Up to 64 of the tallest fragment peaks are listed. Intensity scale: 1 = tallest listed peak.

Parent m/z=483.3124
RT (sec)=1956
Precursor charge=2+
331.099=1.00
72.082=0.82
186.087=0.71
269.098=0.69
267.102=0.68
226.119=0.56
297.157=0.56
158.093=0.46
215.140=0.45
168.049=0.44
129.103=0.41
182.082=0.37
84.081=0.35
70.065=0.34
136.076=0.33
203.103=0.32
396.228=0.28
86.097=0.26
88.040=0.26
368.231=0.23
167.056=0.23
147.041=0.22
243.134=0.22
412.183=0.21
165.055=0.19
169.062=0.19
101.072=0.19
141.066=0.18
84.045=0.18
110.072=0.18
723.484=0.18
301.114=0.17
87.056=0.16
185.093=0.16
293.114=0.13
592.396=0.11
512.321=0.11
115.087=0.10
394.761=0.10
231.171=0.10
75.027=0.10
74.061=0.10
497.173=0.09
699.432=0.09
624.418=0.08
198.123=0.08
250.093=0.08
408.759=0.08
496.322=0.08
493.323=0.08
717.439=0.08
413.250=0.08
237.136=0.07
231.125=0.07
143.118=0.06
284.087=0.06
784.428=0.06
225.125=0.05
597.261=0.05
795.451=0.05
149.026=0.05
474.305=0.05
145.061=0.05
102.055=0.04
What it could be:
- ELVKKHVL | confident, 99%
Modified residues: none
Calculated mass: 964.6070 Da
Precursor mass error: +3.4 ppm
Intensity explained: 24%
Bond coverage: 5 of 7
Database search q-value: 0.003
From protein: Reticulon-3 (RTN3, O95197)
Protein positions: 828-835
Organism: Homo sapiens
Measured neutral mass: 964.610 Da
Stretches of unproven order: E1-L2, V7-L8
Labelled peaks: 231.171 is y2; 368.231 is y3; 496.322 is y4; 624.418 is y5; 723.484 is y6; 243.134 is b2; 225.125 is b2-H2O; 717.439 is b6-H2O; 408.759 is b7-H2O 2+; 102.055 is a1; 215.140 is a2; 474.305 is p-H2O 2+; 72.082 is imm(V); 84.045 is imm(E-H2O); 84.081 is imm(K-NH3); 86.097 is imm(L/I); 110.072 is imm(H)

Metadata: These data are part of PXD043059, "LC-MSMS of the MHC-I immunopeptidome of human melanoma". In terms of species, the sample is from Homo sapiens. The sample: extract: MHC class I immunoprecipitated peptides. Protease treatment was omitted before the peptides were measured. Instrument = orbitrap.